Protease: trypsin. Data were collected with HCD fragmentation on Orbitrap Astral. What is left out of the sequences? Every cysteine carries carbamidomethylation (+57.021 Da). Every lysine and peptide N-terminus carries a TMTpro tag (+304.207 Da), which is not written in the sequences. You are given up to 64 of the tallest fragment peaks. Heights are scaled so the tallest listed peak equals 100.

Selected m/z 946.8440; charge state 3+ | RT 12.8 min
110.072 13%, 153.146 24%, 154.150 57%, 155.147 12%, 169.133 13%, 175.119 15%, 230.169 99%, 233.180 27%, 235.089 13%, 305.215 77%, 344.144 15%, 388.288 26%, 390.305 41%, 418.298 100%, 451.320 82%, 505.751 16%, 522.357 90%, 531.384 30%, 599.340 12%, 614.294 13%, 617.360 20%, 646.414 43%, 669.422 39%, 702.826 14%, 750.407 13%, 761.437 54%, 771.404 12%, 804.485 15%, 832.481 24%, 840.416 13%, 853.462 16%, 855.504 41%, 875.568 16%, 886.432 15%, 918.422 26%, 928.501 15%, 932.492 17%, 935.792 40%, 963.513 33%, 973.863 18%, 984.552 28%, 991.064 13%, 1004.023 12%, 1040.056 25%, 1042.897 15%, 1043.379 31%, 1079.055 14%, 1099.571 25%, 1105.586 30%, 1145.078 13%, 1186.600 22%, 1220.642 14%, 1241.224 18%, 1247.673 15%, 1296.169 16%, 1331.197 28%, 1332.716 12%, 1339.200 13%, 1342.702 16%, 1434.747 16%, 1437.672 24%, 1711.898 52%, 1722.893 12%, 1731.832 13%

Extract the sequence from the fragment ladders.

The 3+ precursor at m/z 946.8440 corresponds to a neutral mass of 2837.510 Da.

y series, read from the C-terminus, beginning at water plus a proton (19.018):
y1 451.320: +432.302 = K(+304.21)
y2 522.357: +71.037 = A
y3 669.422: +147.065 = F
y4 855.504: +186.082 = W
y5 984.552: +129.048 = E
y6 1099.571: +115.019 = D
y7 1186.600: +87.029 = S
Step from the last y ion to MH+: 1651.92 = residues not identified by this step

b series, reading in from the N-terminus, initial value a proton (1.007):
b1 418.298: +417.291 = L/I with the terminal +304.21
b2 531.384: +113.086 = L/I
b3 646.414: +115.030 = D
b4 761.437: +115.023 = D
b5 832.481: +71.044 = A
b6 963.513: +131.032 = M
b8 1105.586: +142.073 = perhaps A + A

From b 1105.586, y 1186.600 and the neutral mass: 547.34 = possibly D + K(+304.21)

Putting the steps together: LLDDAM<gap 142.073><gap 547.34>SDEWFAK. This is not a full sequence. Leu and Ile weigh the same, so both are written L.

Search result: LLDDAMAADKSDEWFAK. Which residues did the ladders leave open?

AA weighs 142.074, for the gap of 142.073.
DK(+304.21) weighs 547.329, for the gap of 547.34.
Whole peptide: calculated 2837.509 Da, measured 2837.510.

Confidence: almost certain, 99%
What each peak is:
whole tag: 305.22
internal LDD: 344.14
a1: 390.31
b1: 418.30
y1: 451.32
y2: 522.36
b2: 531.38
b3: 646.41
y3: 669.42
b4: 761.44
b5: 832.48
y4: 855.50
b6: 963.51
y5: 984.55
y12^2: 1004.02
y6: 1099.57
b8: 1105.59
y7: 1186.60
b11-NH3: 1722.89